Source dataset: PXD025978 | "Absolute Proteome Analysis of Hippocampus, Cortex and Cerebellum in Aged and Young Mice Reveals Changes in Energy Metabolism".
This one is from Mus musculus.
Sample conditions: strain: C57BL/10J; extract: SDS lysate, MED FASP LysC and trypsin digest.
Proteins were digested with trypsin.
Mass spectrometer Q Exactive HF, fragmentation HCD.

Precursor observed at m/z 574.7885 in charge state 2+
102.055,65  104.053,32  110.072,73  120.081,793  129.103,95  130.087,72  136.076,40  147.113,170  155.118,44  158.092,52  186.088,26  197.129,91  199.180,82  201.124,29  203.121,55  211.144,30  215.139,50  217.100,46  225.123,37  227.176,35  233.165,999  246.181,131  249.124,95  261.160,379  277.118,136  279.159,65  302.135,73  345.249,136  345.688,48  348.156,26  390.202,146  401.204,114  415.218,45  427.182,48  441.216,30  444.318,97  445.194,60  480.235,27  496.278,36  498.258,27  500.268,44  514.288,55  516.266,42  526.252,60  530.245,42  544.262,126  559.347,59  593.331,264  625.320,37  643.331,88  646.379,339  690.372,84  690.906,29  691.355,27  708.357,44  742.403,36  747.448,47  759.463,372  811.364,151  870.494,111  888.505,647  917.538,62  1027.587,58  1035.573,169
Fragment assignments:
129.10 y1-H2O
130.09 y1-NH3
136.08 imm. Y
147.11 y1
197.13 a2
225.12 b2
246.18 y2
441.22 b4
496.28 y4
593.33 y5
708.36 y6
811.36 y7
Match: [Gln->pyro-Glu]-QLICDPSYVK [90%]
PTMs: cyclisation to pyroglutamate on the N-terminus; Mass error: +3.6 ppm; Explained intensity: 15%
Apparently also in the isolation window: LFEISDVVVK, 2+, precursor 574.83. Ions: b2 261.16, y3 345.25, b3 390.20, y4 444.32, y5 559.35, y6 646.38, y7 759.46, y8 888.51, y9 1035.57